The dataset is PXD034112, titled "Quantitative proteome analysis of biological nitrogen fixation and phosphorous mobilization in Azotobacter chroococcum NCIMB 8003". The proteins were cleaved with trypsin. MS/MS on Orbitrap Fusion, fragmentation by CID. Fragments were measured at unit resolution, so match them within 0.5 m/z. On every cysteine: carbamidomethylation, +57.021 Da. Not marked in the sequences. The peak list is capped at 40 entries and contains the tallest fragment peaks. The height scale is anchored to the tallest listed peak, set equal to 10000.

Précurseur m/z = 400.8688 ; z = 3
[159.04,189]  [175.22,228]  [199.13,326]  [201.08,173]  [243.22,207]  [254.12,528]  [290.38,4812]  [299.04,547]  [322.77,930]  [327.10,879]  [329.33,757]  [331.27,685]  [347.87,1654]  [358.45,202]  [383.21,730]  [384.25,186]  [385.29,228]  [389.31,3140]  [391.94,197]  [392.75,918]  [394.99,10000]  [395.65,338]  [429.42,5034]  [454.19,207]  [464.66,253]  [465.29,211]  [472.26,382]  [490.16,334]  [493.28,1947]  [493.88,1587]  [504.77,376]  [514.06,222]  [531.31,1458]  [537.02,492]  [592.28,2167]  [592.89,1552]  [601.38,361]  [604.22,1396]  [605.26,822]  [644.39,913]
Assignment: QSGAYDTFRR
Posterior probability: 0.99
Modified residues: none | Chemical formula: C51H77N17O17 | Calculated monoisotopic mass: 1199.5683 Da | Bonds covered: 8 of 9 | Precursor neutral mass: 1199.585 Da | Stretches of unproven order: T7-F8
Labelled peaks: {"175.22": "y1", "199.13": "b2-NH3", "254.12": "b5(2+)", "290.38": "y4(2+)", "327.10": "b4-NH3", "331.27": "y2", "347.87": "y5(2+)", "394.99": "precursor-H2O(3+)", "429.42": "y6(2+)", "464.66": "y7(2+)", "493.28": "y8(2+)", "537.02": "y9(2+)", "604.22": "b6-H2O"}